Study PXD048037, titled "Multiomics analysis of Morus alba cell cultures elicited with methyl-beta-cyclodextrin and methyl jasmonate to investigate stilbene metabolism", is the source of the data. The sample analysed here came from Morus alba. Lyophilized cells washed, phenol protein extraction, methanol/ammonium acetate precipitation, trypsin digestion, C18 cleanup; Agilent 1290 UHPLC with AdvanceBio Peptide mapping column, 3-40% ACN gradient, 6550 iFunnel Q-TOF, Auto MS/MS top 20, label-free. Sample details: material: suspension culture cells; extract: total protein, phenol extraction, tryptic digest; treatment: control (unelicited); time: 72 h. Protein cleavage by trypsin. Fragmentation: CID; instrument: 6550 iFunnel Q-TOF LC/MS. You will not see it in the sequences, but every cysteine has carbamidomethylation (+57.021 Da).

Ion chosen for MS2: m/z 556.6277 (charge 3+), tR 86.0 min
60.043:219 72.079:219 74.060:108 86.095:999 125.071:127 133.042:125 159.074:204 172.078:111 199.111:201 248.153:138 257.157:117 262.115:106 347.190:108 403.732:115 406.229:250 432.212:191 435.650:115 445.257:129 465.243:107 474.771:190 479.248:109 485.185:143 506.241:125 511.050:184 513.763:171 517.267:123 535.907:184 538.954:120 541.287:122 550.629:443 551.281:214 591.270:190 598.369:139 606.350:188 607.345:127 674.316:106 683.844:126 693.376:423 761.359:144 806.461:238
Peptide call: TPMGGFLGTLSSLSATK (99%)
Modifications: none
Calculated monoisotopic mass: 1666.8600 Da
Mass error: +0.8 ppm
Matched intensity: 53%
Bonds covered: 8 of 16
Fragment assignments:
60.043 219 S immonium
72.079 219 unassigned
74.060 108 y1 2+
86.095 999 L/I immonium
125.071 127 unassigned
133.042 125 unassigned
159.074 204 internal GT
172.078 111 unassigned
199.111 201 b2
248.153 138 unassigned
257.157 117 unassigned
262.115 106 unassigned
347.190 108 y7 2+
403.732 115 y8 2+
406.229 250 y4
432.212 191 unassigned
435.650 115 unassigned
445.257 129 y9-H2O 2+
465.243 107 unassigned
474.771 190 unassigned
479.248 109 unassigned
485.185 143 unassigned
506.241 125 unassigned
511.050 184 unassigned
513.763 171 unassigned
517.267 123 unassigned
535.907 184 unassigned
538.954 120 unassigned
541.287 122 unassigned
550.629 443 precursor-H2O 3+
551.281 214 unassigned
591.270 190 b6
598.369 139 unassigned
606.350 188 y6
607.345 127 unassigned
674.316 106 unassigned
683.844 126 unassigned
693.376 423 y7
761.359 144 b8
806.461 238 y8